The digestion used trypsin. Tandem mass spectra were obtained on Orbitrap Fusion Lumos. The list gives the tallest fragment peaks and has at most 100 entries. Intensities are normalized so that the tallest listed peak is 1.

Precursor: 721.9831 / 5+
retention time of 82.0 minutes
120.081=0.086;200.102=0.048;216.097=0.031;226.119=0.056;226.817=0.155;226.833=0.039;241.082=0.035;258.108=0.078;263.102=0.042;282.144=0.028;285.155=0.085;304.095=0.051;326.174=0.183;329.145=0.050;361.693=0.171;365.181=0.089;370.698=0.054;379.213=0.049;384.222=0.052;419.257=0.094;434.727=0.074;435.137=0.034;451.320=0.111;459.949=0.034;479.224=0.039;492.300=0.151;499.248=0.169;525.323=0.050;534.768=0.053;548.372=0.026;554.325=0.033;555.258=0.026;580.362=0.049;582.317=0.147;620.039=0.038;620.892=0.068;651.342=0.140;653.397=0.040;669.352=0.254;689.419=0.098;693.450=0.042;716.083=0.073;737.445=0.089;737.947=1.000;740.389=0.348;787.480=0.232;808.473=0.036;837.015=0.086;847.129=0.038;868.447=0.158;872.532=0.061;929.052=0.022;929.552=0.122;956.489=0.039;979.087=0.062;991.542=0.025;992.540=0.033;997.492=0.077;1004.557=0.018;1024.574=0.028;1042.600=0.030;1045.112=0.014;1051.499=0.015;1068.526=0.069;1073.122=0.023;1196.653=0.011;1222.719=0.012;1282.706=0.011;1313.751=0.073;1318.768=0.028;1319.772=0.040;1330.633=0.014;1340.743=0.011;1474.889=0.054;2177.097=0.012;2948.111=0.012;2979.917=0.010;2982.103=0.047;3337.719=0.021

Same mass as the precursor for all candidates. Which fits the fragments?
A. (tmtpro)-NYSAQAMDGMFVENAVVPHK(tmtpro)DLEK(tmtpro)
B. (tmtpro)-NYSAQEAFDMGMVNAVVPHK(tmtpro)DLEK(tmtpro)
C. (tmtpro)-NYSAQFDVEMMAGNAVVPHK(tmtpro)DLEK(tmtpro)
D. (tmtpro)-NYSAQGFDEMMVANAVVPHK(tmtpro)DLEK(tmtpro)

Answer: B
b and y ions matched: 21 for A, 26 for B, 21 for C and 21 for D.

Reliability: 99%
Peak labels:
ion	m/z
Imm-F	120.08
internal-AQ	200.10
internal-QE	258.11
internal-FD	263.10
internal-VNA	285.16
internal-DMG	304.10
internal-AQE	329.15
internal-VNAV	384.22
b1	419.26
internal-DMGM	435.14
y1	451.32
y6^3+	459.95
y7^3+	492.30
y8^3+	525.32
a2	554.33
y2	580.36
b2	582.32
y11^3+	620.04
y5^2+	620.89
b3-H2O	651.34
b3	669.35
y6^2+	689.42
y3	693.45
y7^2+	737.95
b4	740.39
y8^2+	787.48
y4	808.47
y9^2+	837.02
b5	868.45
y10^2+	872.53
y11^2+	929.55
y12^2+	979.09
b6	997.49
internal-PHK(tmtpro)DLE	1024.57
b7-NH3	1051.50
b7	1068.53
y14^2+	1073.12
b9	1330.63
y7	1474.89